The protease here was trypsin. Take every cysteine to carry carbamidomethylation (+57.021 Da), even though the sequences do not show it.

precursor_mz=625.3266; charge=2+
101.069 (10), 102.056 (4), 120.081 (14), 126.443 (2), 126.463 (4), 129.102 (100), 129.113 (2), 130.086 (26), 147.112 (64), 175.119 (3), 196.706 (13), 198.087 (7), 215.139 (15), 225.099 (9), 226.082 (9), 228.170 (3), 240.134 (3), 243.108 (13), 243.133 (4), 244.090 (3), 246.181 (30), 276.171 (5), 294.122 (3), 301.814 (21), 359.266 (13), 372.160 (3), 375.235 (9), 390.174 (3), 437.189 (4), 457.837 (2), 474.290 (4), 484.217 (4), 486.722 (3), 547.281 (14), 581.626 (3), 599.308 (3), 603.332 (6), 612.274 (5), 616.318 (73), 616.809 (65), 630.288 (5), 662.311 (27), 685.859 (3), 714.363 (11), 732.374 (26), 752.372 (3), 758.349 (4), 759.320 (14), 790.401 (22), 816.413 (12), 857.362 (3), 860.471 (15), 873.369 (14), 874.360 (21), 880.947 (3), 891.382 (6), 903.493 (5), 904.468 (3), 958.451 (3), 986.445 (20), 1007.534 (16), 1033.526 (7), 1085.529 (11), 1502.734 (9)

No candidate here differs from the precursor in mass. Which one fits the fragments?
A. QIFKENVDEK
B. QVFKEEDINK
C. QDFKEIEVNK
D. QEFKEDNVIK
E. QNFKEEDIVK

E: QNFKEEDIVK. b and y ions with a match: 1 for A, 1 for B, 2 for C, 4 for D and 11 for E.

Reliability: secure, 99%
Matched peaks:
101.069 a1
102.056 immonium E
120.081 immonium F
129.102 y1-H2O
130.086 y1-NH3
147.112 y1
225.099 b2-H2O
226.082 b2-NH3
228.170 y2-H2O
243.108 b2
246.181 y2
276.171 FK internal
359.266 y3
390.174 b3
437.189 b7-H2O++
474.290 y4
603.332 y5
616.318 prec-H2O++
616.809 prec-NH3++
630.288 b5-NH3
714.363 y6-H2O
732.374 y6
758.349 b6-H2O
860.471 y7
873.369 b7-H2O
874.360 b7-NH3
891.382 b7
1007.534 y8
1085.529 b9-H2O